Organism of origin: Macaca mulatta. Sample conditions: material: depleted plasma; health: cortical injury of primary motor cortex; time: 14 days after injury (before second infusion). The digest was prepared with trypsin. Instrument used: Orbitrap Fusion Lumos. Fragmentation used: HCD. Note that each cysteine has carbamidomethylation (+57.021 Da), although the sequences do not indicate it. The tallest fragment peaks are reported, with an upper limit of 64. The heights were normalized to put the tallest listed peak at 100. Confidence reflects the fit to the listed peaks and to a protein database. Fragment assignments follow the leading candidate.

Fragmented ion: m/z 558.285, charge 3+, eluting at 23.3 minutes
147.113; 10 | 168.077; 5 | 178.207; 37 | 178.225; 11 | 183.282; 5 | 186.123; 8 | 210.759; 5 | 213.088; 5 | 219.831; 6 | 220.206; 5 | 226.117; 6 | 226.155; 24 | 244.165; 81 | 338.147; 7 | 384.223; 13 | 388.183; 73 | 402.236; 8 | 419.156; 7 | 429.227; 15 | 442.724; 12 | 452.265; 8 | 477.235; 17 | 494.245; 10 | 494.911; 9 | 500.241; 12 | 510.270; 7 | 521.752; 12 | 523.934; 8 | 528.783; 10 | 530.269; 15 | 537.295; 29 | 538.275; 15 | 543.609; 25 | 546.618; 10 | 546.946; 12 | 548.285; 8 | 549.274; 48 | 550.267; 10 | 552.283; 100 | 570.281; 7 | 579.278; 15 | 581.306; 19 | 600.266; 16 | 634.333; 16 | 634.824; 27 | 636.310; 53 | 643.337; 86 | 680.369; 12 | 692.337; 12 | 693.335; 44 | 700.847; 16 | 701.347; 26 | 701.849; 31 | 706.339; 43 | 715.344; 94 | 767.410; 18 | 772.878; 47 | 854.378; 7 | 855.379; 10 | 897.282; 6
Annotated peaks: 147.113 (y1); 186.123 (internal GK); 213.088 (internal DP); 226.155 (y2-H2O); 244.165 (y2); 384.223 (y4-H2O); 388.183 (b4); 402.236 (y4); 500.241 (y5-NH3); 510.270 (y13+++); 521.752 (b9-NH3++); 528.783 (y9-NH3++); 530.269 (b9++); 537.295 (y9++); 552.283 (precursor-H2O+++); 570.281 (b10-NH3++); 600.266 (b6); 634.333 (y11-H2O++); 634.824 (y11-NH3++); 636.310 (b11++); 643.337 (y11++); 692.337 (y12-NH3++); 700.847 (y12++); 701.347 (y12++ isotope); 701.849 (y12++ 2nd isotope); 706.339 (b13-H2O++); 715.344 (b13++)
Plausible peptides:
#1 SGKDPDRFRPDGTPK | very high, 99%
Modified residues: none
Formula: C71H113N23O24
Theoretical neutral mass: 1671.8329 Da
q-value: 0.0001
Taxon: Macaca mulatta
Measured neutral mass: 1671.833 Da
Stretches of unproven order: S1-G2, P5-D6, R7-R9, P10-D11, G12-T13
Likely also present: QGYSVEAHPK (2+), giving 452.265 (y4); 581.306 (y5); 680.369 (y6); 767.410 (y7)